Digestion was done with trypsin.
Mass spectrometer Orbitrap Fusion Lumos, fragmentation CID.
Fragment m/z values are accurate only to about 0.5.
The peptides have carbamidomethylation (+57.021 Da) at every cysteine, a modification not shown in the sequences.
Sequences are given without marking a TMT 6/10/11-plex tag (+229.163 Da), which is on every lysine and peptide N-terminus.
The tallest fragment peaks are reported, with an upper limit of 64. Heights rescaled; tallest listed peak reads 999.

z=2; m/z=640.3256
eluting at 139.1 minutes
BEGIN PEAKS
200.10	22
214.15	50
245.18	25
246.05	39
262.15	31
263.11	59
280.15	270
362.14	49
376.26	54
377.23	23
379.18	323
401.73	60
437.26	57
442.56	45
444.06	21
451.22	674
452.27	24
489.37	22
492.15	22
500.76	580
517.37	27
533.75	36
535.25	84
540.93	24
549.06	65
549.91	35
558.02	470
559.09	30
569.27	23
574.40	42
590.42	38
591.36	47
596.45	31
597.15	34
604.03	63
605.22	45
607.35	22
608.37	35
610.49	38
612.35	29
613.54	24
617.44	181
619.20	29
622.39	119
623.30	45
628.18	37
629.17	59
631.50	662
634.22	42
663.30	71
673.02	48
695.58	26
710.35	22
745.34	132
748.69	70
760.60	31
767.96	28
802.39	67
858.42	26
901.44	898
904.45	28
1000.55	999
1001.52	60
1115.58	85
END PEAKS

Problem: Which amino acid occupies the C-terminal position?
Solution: Phenylalanine (F).

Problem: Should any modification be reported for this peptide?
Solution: No.

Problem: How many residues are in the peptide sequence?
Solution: 10 residues in total.

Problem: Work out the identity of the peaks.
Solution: y2-H2O = 262.15 | y2-NH3 = 263.11 | y2 = 280.15 | y3-NH3 = 362.14 | y3 = 379.18 | b3 = 489.37 | y5 = 535.25 | b4 = 617.44 | p-H2O^2+ = 631.50 | y6 = 663.30 | b5 = 745.34 | b6 = 802.39 | b7 = 901.44 | b8 = 1000.55 | b8 13C = 1001.52

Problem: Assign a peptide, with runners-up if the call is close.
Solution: DSGQQGVVNF (near certain, 99%)

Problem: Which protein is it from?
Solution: Sorcin (Sri, A0ABK0LNI2), residues 217 to 226.